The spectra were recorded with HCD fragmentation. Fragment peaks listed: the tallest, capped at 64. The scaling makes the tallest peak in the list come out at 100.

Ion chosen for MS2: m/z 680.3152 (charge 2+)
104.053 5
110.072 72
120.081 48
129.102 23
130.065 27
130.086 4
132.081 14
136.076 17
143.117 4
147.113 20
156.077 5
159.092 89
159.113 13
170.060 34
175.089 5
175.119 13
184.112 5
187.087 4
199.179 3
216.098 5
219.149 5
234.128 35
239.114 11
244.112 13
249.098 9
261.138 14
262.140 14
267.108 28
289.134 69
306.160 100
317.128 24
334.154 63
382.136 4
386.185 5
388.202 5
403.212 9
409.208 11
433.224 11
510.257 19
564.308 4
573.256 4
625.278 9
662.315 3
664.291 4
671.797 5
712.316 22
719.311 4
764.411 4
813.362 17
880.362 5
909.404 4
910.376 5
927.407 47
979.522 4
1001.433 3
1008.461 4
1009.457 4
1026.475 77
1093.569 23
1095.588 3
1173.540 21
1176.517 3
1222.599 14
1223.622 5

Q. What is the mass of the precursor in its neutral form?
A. 1358.616 Da = 2 × (m/z − 1.00728).

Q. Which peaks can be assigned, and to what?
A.
m/z 147.11: y1
m/z 262.14: y2
m/z 409.21: y3
m/z 510.26: y4
m/z 625.28: y5
m/z 712.32: y6
m/z 813.36: y7
m/z 927.41: y8
m/z 1026.48: y9
m/z 1173.54: y10
m/z 334.15: b2
m/z 433.22: b3
m/z 129.10: y1-H2O
m/z 130.09: y1-NH3
m/z 909.40: y8-H2O
m/z 910.38: y8-NH3
m/z 1008.46: y9-H2O
m/z 1009.46: y9-NH3
m/z 306.16: a2
m/z 671.80: prec-NH3²⁺
m/z 216.10: int. NT
m/z 120.08: immonium F
m/z 159.09: immonium W

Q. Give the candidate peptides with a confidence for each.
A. WFVNTSDTFDK (confident)

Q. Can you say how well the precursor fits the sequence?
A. The theoretical value, m/z 680.3144, yields a relative error of +1.2 ppm.